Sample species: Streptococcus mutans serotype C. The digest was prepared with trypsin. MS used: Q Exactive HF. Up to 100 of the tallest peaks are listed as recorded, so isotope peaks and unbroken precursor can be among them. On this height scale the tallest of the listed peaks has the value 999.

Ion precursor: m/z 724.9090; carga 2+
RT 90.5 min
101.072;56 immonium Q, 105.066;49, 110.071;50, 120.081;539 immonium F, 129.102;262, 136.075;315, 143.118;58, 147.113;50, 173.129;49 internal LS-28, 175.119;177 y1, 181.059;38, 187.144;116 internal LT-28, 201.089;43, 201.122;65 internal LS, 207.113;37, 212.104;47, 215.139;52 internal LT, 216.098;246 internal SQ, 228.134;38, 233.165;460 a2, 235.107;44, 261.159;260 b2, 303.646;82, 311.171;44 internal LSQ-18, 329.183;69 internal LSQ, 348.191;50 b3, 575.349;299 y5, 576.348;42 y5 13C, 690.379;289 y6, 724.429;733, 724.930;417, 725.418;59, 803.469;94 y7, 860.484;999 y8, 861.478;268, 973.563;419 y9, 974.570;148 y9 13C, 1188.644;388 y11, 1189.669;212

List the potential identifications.
FLSQLGIDSLTVR (prob. 99%)

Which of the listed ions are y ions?
y1, y5, y6, y7, y8, y9 and y11.